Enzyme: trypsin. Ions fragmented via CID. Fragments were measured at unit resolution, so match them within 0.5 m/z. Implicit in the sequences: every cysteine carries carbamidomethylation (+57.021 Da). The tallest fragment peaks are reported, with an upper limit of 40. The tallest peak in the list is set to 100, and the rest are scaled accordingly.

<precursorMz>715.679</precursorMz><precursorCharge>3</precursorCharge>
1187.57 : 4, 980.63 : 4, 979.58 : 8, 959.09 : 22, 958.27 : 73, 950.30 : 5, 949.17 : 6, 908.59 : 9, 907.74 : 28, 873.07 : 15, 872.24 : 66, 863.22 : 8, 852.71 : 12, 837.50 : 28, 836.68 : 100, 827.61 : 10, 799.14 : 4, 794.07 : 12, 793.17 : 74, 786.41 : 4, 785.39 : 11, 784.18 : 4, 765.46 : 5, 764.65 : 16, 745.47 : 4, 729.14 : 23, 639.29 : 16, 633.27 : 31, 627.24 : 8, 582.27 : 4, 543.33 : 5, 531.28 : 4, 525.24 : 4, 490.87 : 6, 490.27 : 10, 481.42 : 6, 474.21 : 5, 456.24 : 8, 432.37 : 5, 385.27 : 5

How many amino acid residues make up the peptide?
A total of 21 residues.

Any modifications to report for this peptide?
No, none to report.

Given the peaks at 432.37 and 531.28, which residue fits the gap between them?
A residue mass of 99.07, that of valine (V), matches the observed gap of 98.91.

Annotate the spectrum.
432.37 y4+; 531.28 y5+; 745.47 y7+; 979.58 y9+; 490.27 y9++; 729.14 y13++; 764.65 y14++; 793.17 y15++; 836.68 y16++; 872.24 y17++; 907.74 y18++; 958.27 y19++; 639.29 y19+++; 474.21 b5+; 827.61 y16-H2O++; 385.27 b4-H2O+; 456.24 b5-H2O+; 543.33 b6-H2O+; 980.63 y9+ 13C

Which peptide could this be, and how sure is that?
TETAASGAFSNEPHTLVGEAR (99%)

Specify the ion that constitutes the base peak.
It is y16++ at m/z 836.68: the last 16 residues (SGAFSNEPHTLVGEAR), charge 2+.

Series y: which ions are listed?
y4, y5, y7, y9, y13, y14, y15, y16, y17, y18 and y19.